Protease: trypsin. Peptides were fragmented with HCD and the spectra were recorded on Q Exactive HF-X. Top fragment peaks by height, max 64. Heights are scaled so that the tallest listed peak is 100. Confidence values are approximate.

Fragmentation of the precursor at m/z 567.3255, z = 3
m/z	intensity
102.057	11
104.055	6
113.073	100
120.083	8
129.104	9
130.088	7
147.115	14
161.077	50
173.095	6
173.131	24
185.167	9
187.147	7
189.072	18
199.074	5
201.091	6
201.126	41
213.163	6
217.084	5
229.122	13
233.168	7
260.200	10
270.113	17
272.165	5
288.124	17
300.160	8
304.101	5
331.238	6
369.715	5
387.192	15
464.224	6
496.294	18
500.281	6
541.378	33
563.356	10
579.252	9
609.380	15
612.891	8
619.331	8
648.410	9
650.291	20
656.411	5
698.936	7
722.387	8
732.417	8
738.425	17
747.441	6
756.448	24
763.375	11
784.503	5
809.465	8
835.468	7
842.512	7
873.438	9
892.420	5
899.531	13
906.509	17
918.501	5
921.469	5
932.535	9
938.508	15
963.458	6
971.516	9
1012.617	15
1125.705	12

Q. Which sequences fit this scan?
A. GMDTAVLIDKDPLALK
Assignment confidence: 99%

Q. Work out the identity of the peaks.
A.
immonium M: 104.06
y(1)-H2O: 129.10
y(1)-NH3: 130.09
y(1): 147.12
a(2): 161.08
b(2): 189.07
y(2): 260.20
internal DTA-H2O: 270.11
internal TAV: 272.17
internal DTA: 288.12
b(3): 304.10
y(3): 331.24
internal DTAV: 387.19
y(5): 541.38
y(10)^2+: 563.36
y(11)^2+: 612.89
y(12)^2+: 648.41
y(6): 656.41
y(13)^2+: 698.94
y(14)-H2O^2+: 747.44
y(14)^2+: 756.45
y(7): 784.50
y(8): 899.53
y(9): 1012.62
y(10): 1125.71
Probably co-isolated: RIPEIEAEIADMADK (3+), giving y(4) 464.22, b(4) 496.29, y(5) 579.25, b(5) 609.38, y(6) 650.29, b(6) 738.43, y(7) 763.38, b(7) 809.47, y(8) 892.42, b(8) 938.51, y(9) 963.46